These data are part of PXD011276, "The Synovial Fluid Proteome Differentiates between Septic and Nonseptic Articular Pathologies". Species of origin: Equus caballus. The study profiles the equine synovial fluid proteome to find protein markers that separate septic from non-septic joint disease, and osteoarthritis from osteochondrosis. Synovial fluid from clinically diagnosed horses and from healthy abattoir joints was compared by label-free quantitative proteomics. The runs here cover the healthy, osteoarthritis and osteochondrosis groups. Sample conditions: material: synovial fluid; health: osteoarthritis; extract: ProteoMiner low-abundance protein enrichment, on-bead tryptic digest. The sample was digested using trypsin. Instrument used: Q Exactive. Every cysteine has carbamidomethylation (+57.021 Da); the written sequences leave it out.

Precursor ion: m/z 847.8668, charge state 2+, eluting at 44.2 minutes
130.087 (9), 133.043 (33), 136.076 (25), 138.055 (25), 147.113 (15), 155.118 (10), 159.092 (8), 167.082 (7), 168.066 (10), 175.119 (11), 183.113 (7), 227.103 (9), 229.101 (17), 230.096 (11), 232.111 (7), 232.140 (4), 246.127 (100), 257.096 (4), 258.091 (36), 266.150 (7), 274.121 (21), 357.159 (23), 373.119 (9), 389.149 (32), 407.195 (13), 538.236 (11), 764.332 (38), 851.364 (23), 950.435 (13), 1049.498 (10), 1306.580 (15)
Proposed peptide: CLDPCVVSPEMMEK (near certain, 99%)
Modified residues: only the fixed ones; Molecular formula: C69H115N17O24S4; Theoretical neutral mass: 1693.7184 Da; Intensity explained: 75%; Bond coverage: 9 of 13; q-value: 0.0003; Measured neutral mass: 1693.719 Da
Fragment ions:
mz,ion
130.087,y1-NH3
133.043,a1
147.113,y1
227.103,internal PE
230.096,internal PC-CO
246.127,a2
258.091,internal PC
274.121,b2
357.159,internal PCV
373.119,internal DPC
389.149,b3
407.195,y3
538.236,y4
764.332,y6
851.364,y7
950.435,y8
1049.498,y9
1306.580,y11